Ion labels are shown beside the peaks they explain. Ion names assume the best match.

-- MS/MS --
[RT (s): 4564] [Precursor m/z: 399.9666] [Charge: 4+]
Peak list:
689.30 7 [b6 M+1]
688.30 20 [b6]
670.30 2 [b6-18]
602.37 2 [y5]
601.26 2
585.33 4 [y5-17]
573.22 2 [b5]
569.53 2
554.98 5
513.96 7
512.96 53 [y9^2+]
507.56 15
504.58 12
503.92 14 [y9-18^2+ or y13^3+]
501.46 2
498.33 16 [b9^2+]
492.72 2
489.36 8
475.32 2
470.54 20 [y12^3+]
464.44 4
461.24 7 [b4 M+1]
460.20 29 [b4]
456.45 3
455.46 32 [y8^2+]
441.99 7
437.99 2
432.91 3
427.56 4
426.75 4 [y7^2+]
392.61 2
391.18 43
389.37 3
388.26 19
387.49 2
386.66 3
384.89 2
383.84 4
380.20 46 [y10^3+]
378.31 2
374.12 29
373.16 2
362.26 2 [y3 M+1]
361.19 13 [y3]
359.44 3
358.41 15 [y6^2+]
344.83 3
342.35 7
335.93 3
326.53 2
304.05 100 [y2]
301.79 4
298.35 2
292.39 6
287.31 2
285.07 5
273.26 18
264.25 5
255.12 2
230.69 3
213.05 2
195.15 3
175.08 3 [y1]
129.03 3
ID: STRDIDGHLLKGER, 99%
Modifications: none | Error: -0.4 ppm | Explained intensity: 60% | Bond coverage: 10 of 13 | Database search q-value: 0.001 | Precursor neutral mass: 1595.837 Da

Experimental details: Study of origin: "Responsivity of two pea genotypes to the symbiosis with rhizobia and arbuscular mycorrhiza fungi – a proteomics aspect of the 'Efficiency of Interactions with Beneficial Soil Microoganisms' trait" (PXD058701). Taxonomy: Lathyrus oleraceus. Recorded for this sample: strain: k-8274 (cv. Vendevil, highly responsive); material: root; treatment: Rhizobium leguminosarum bv. viciae RCAM 1026 + arbuscular mycorrhizal fungi; time: 4 weeks growth; medium: non-sterile soil. Protein digestion was performed with trypsin. The mass spectrometer used was LTQ Orbitrap, with CID as the fragmentation method. Fragment tolerance: 0.5 m/z.